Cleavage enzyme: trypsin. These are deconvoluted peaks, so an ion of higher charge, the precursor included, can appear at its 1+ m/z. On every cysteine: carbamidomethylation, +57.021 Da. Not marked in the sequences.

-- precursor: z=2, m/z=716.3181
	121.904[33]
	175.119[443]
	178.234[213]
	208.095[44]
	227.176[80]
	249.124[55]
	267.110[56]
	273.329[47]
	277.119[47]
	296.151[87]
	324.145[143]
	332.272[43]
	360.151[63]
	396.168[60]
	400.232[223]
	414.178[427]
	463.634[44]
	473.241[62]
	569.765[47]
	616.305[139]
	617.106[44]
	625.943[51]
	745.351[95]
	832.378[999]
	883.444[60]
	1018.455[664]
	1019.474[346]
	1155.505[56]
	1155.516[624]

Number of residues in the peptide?
Its length is 11 residues.

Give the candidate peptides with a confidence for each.
#1 FEHWSESEPQR 99%

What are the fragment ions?
175.12: y1, 249.12: a2, 267.11: int EH, 277.12: b2, 296.15: int HW-28, 324.15: int HW, 396.17: b3-18, 400.23: y3, 414.18: b3, 616.31: y5, 745.35: y6, 832.38: y7, 1018.46: y8, 1155.52: y9

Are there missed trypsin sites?
None were missed.

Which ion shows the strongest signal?
m/z 832.378 corresponds to y7, i.e. the last 7 residues (SESEPQR), charge 1+.